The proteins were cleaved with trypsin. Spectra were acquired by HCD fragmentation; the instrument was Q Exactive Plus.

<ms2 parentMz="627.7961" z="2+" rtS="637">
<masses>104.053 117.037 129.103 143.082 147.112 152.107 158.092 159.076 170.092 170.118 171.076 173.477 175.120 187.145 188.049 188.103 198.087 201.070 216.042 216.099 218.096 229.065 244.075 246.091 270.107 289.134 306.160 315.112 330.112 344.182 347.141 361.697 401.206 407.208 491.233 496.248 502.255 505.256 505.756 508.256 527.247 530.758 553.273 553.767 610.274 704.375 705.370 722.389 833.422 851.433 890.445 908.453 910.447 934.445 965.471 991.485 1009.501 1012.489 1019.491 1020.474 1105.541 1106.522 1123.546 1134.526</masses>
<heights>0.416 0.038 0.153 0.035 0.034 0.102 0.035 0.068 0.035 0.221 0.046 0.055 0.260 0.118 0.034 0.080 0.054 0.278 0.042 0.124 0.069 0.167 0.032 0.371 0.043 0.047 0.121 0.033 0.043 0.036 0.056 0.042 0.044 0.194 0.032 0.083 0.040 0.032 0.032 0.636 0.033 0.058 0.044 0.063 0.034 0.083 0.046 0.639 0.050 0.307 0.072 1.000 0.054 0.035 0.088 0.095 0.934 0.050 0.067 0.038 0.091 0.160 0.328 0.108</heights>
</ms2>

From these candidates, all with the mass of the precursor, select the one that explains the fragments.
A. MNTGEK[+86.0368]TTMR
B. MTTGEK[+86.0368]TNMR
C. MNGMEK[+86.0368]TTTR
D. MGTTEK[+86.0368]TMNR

The peptide is MNTGEK[+86.0368]TTMR (A). The b and y ion matches total 13 for A, 3 for B, 5 for C and 3 for D.

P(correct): 90%
Peak assignments: 104.053 Imm-M, 158.092 y1-NH3, 159.076 TG internal, 175.120 y1, 188.103 NT-CO internal, 198.087 NT-H2O internal, 216.099 NT internal, 218.096 a2, 229.065 b2-NH3, 246.091 b2, 289.134 y2-NH3, 306.160 y2, 330.112 b3-NH3, 344.182 EK[+86.0368] internal, 347.141 b3, 361.697 y5++, 401.206 GEK[+86.0368] internal, 407.208 y3, 491.233 y4-NH3, 496.248 y8-H2O++, 502.255 TGEK[+86.0368] internal, 505.256 y8++, 505.756 y8++ M+1, 508.256 y4, 553.273 y9-H2O++, 553.767 y9-NH3++, 704.375 y5-H2O, 722.389 y5, 833.422 y6-H2O, 851.433 y6, 890.445 y7-H2O, 908.453 y7, 991.485 y8-H2O, 1009.501 y8, 1105.541 y9-H2O, 1106.522 y9-NH3, 1123.546 y9